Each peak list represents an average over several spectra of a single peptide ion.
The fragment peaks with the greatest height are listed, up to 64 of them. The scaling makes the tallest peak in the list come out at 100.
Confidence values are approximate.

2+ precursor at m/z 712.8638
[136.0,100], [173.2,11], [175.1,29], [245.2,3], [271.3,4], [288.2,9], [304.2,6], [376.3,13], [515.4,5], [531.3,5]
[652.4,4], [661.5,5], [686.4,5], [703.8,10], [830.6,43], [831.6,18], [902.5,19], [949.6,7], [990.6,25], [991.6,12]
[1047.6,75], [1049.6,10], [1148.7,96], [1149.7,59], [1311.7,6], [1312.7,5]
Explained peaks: 136.0 (Y immonium) | 1148.7 (y10) | 1047.6 (y9) | 1149.7 (y10 13C) | 830.6 (y7) | 175.1 (y1) | 990.6 (y8) | 831.6 (y7 13C) | 991.6 (y8 13C) | 703.8 (prec-H2O²⁺) | 288.2 (y2) | 1311.7 (y11) | 1312.7 (y11 13C) | 515.4 (y9-H2O²⁺) | 271.3 (y2-NH3)
Sequences that fit:
  LYTGC[Carbamidomethyl]NDIISLR - 0.99
Formula: C61H101N17O20S; Calculated monoisotopic mass: 1423.7129 Da; Explained intensity: 85%; Order not fixed by the main ion series: N6-S10

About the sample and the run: The sample originates from Zea mays. Fragmentation | HCD. Fragment m/z values are accurate only to about 0.5.